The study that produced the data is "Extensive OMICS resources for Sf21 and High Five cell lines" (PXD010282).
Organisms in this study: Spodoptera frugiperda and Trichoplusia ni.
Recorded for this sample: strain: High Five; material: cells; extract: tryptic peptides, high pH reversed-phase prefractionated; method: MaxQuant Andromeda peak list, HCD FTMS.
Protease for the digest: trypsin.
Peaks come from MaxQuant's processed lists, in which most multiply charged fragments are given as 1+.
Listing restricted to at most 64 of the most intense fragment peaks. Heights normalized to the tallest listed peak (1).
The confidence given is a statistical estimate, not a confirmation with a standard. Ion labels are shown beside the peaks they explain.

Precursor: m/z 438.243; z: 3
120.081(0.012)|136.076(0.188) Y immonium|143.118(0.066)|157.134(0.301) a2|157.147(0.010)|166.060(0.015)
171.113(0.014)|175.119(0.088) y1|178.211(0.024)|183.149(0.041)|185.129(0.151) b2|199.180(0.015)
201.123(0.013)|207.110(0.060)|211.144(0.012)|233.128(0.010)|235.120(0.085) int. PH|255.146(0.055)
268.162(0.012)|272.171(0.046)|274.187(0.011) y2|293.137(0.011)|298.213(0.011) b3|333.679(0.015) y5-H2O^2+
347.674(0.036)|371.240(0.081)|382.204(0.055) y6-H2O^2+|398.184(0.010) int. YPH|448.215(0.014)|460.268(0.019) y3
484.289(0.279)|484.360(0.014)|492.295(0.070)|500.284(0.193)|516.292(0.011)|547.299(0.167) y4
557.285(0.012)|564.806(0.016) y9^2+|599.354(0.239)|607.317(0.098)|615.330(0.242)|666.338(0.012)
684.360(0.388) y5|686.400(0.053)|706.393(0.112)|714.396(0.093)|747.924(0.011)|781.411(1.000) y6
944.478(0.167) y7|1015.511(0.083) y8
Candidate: ALLAYPHSWVR
Conf.: very strong, 99%
PTMs: none
Molecular formula: C63H93N17O14
Calculated monoisotopic mass: 1311.7088 Da
Cleavages seen: 9 of 10
Neutral mass: 1311.707 Da
Order taken from the database: A1-L2